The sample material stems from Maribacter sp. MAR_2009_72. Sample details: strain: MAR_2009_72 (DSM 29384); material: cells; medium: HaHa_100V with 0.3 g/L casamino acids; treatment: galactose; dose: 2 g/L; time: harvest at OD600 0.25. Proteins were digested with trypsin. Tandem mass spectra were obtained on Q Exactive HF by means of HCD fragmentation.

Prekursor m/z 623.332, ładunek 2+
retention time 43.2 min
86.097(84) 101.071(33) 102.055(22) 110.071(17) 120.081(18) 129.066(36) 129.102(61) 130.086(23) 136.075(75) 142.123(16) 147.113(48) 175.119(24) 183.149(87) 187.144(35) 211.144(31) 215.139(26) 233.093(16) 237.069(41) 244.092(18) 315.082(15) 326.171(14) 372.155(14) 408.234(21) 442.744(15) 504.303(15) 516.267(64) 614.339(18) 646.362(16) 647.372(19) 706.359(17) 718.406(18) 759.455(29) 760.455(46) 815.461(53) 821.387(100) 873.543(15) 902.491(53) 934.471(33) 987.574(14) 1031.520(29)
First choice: LTPIDSDTE[Methyl]IK - probable
Molecular formula: C54H92N12O21
Calculated mass: 1244.6500 Da
Order taken from the database: L1-T2, S6-D7, T8-I10
Marked peaks:
147.113	y1
504.303	y4
706.359	y6
821.387	y7
934.471	y8
1031.520	y9
516.267	y9^2
215.139	b2
129.102	y1-18
130.086	y1-17
187.144	a2
326.171	int PID
86.097	imm. L/I